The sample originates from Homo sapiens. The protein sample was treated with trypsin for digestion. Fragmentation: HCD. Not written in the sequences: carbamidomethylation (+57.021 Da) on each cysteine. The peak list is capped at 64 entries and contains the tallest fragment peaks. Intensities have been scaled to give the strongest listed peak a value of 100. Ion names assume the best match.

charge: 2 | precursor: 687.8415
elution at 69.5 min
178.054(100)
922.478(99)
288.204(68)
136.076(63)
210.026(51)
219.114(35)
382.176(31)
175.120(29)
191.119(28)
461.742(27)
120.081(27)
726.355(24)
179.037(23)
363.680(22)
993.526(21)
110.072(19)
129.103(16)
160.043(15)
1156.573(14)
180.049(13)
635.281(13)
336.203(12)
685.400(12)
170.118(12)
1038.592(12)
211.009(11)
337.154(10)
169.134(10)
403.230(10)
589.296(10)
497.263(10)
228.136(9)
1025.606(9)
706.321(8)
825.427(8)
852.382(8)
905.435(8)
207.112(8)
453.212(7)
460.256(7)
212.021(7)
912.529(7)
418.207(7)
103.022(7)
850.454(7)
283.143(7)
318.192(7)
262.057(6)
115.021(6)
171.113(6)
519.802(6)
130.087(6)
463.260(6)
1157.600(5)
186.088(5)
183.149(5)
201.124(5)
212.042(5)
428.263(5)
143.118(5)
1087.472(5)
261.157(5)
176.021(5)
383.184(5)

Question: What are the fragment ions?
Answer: {"175.120": "y1 +R", "288.204": "y2 +L", "403.230": "y3 +D", "589.296": "y5 +AD", "726.355": "y6 +H", "363.680": "y6^2+", "825.427": "y7 +V", "922.478": "y8 +P", "461.742": "y8^2+", "993.526": "y9 +A", "497.263": "y9^2+", "1156.573": "y10 +Y", "219.114": "b2 +AF", "382.176": "b3 +Y", "453.212": "b4 +A", "1087.472": "b10", "905.435": "y8-NH3", "191.119": "a2", "635.281": "internal PVHADD", "110.072": "imm H", "120.081": "imm F", "136.076": "imm Y"}

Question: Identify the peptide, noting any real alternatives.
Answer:
#1 AFYAPVHADDLR [almost certain, 99%]

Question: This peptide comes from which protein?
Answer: Solute carrier family 12 member 2 (SLC12A2, P55011), residues 853 to 864.

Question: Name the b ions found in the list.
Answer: b2, b3, b4 and b10.